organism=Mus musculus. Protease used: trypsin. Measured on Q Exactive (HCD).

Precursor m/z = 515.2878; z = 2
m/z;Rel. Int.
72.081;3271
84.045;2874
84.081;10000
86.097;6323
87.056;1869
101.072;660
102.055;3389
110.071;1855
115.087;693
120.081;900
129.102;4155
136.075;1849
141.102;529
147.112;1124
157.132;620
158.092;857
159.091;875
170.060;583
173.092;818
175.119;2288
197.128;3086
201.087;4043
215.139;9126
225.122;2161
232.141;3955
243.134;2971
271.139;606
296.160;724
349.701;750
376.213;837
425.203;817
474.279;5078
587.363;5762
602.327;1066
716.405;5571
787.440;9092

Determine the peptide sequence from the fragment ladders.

The 2+ precursor ion, m/z 515.2878, has neutral mass 1028.561 Da.

y series from the C-terminal end, starting value H2O + H+ (19.018):
y1 175.119: +156.101 = R
y2 232.141: +57.022 = G
y? 474.279: +242.138 = tentatively E + L/I, or K + N, order unknown
y? 587.363: +113.084 = L/I
y? 716.405: +129.042 = E
y? 787.440: +71.035 = A
The gap from the last y ion to the whole peptide (MH+) is 242.13, which corresponds to tentatively E + L/I, or K + N, order unknown

These singly charged ions give only part of the sequence: (242.13 Da)AEL(242.138 Da)GR. Leu and Ile weigh the same, so both are written L.

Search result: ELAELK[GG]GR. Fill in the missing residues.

242.13: EL, 242.127 by calculation
242.138: K[GG], 242.138 by calculation
The peptide's calculated mass is 1028.561 Da.

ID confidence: 0.99
What each peak is: Imm-E-H2O 84.045, Imm-L/I 86.097, a1 102.055, y1-NH3 158.092, internal-AE-CO 173.092, y1 175.119, internal-AE 201.087, a2 215.139, b2-H2O 225.122, y2 232.141, b2 243.134, b3-H2O 296.160, y5-H2O++ 349.701, b4-H2O 425.203, y3 474.279, y4 587.363, y5 716.405, y6 787.440